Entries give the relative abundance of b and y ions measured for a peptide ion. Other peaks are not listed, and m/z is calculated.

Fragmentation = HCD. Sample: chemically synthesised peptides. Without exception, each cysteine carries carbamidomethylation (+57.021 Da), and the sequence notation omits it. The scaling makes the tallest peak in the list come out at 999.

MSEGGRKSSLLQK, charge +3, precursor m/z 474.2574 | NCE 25
{147.1128, 60} (y1)
{219.0798, 61} (b2)
{373.6843, 15} (b7(2+))
{388.2554, 14} (y3)
{417.2003, 17} (b8(2+))
{508.8142, 9} (y9(2+))
{537.3250, 168} (y10(2+))
{601.8462, 360} (y11(2+))
{637.8297, 28} (b12(2+))
{645.3622, 999} (y12(2+))
{675.4036, 12} (y6)
{746.3614, 9} (b7)

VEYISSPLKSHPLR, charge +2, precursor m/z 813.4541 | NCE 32
{175.1190, 233} (y1)
{229.1183, 885} (b2)
{385.2558, 293} (y3)
{392.1816, 620} (b3)
{474.2929, 61} (y8(2+))
{505.2657, 53} (b4)
{522.3147, 78} (y4)
{561.3250, 256} (y10(2+))
{609.3467, 303} (y5)
{617.8669, 200} (y11(2+))
{699.3986, 547} (y12(2+))
{737.4417, 76} (y6)
{763.9199, 207} (y13(2+))
{947.5785, 999} (y8)
{1034.6106, 456} (y9)
{1104.5935, 73} (b10)
{1121.6426, 885} (y10)
{1234.7267, 213} (y11)
{1397.7899, 58} (y12)

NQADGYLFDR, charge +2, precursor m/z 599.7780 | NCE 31
{175.1190, 190} (y1)
{243.1088, 452} (b2)
{290.1459, 80} (y2)
{314.1459, 123} (b3)
{429.1729, 19} (b4)
{437.2143, 212} (y3)
{550.2984, 304} (y4)
{713.3617, 86} (y5)
{770.3832, 582} (y6)
{885.4101, 611} (y7)
{956.4472, 999} (y8)
{1084.5059, 5} (y9)

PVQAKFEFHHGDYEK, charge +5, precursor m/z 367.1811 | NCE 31
{147.1128, 999} (y1)
{197.1284, 441} (b2)
{276.1554, 190} (y2)
{325.1870, 376} (b3)
{336.1974, 80} (b6(2+))
{374.6667, 77} (y6(2+))
{396.2242, 157} (b4)
{426.8841, 88} (b11(3+))
{439.2187, 213} (y3)
{443.1961, 112} (y7(2+))
{465.2264, 164} (b12(3+))
{474.2529, 65} (b8(2+))
{516.7303, 61} (y8(2+))
{542.7823, 144} (b9(2+))
{581.2516, 84} (y9(2+))
{611.2672, 127} (y5)
{654.7858, 64} (y10(2+))
{697.3360, 60} (b12(2+))
{748.3260, 169} (y6)

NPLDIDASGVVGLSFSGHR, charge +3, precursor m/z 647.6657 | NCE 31
{175.1190, 126} (y1)
{212.1030, 94} (b2)
{302.1535, 30} (y5(2+))
{312.1779, 24} (y2)
{325.1870, 116} (b3)
{345.6695, 74} (y6(2+))
{369.1993, 88} (y3)
{402.2116, 75} (y7(2+))
{430.7223, 105} (y8(2+))
{440.2140, 147} (b4)
{456.2314, 214} (y4)
{480.2565, 157} (y9(2+))
{553.2980, 61} (b5)
{558.3015, 35} (y11(2+))
{601.8174, 53} (y12(2+))
{603.2997, 304} (y5)
{637.3360, 74} (y13(2+))
{668.3250, 81} (b6)
{690.3318, 754} (y6)
{694.8495, 154} (y14(2+))
{739.3621, 82} (b7)
{751.3915, 88} (y15(2+))
{803.4158, 212} (y7)
{808.9050, 125} (y16(2+))
{826.3941, 30} (b8)
{860.4373, 999} (y8)
{883.4156, 199} (b9)
{959.5057, 480} (y9)
{982.4840, 148} (b10)
{1058.5741, 24} (y10)
{1081.5524, 23} (b11)
{1115.5956, 61} (y11)
{1138.5739, 44} (b12)
{1202.6277, 45} (y12)
{1388.6917, 9} (y14)